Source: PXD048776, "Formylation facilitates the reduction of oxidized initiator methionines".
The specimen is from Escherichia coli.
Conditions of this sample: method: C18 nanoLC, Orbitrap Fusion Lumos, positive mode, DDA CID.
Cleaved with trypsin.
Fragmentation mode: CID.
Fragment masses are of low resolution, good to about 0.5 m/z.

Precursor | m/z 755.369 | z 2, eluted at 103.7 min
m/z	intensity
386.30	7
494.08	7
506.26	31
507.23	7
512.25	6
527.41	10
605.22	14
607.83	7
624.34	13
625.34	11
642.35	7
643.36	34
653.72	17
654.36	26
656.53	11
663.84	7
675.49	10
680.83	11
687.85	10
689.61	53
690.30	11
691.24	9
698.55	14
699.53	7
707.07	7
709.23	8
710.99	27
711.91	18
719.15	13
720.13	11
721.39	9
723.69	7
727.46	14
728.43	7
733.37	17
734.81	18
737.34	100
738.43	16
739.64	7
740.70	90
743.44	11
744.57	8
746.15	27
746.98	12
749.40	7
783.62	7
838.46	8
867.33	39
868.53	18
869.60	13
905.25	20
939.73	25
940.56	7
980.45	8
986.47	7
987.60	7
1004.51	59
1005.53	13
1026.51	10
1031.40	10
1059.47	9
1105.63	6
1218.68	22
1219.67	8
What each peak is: 506.26 (y5), 605.22 (y6), 867.33 (y8), 980.45 (y9), 643.36 (b6), 1004.51 (b9), 1105.63 (b10), 1218.68 (b11), 512.25 (b5-H2O), 986.47 (b9-H2O), 507.23 (y5+i), 1005.53 (b9+i), 1219.67 (b11+i)
Putative peptide: EDLTALDFVTIDSA, probability 90%
Formula: C66H104N14O26 | Matched intensity: 24% | Cleavages seen: 6 of 13 | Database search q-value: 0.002 | Protein: Exoribonuclease 2 (rnb, P30850) | Residues: 190-203 | Species: Escherichia coli | Residues whose order the peaks leave open: E1-A5, D7-F8, D12-A14